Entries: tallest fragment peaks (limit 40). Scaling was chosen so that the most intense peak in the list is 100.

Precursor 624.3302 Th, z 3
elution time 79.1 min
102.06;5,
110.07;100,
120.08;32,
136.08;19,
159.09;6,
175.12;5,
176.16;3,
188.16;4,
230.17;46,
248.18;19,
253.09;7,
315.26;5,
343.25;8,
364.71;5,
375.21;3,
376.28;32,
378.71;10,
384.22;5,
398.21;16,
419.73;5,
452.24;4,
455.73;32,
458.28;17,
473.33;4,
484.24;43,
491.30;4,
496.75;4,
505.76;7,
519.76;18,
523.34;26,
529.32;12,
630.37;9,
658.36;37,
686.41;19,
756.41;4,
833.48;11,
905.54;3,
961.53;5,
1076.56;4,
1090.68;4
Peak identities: imm. H = 110.07; tag ion = 230.17; b_7++ = 484.24; b_4 = 658.36; imm. F = 120.08; b_6++ = 455.73; y_1 = 376.28; y_2 = 523.34; imm. Y = 136.08; y_3 = 686.41; b_8++ = 519.76; b_2 = 458.28; b_5++ = 398.21; b_3 = 529.32; y_4 = 833.48; a_4 = 630.37; b_1 = 343.25; int(HD) = 253.09; y_6 = 961.53; a_1 = 315.26; imm. E = 102.06; y_7 = 1076.56
Matches:
1) (+229.16)-LN(+0.98)AEHDGAFYFK(+229.16), 0.99
Theoretical neutral mass: 1869.9667 Da | Mass error: +1.1 ppm | Bond coverage: 11 of 11 | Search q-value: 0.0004 | Neutral mass: 1869.969 Da | Order not shown by the fragments: none

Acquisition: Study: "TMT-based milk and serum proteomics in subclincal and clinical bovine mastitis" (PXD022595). The sample is from Bos taurus. Proteolytic enzyme: trypsin. Instrument | Q Exactive.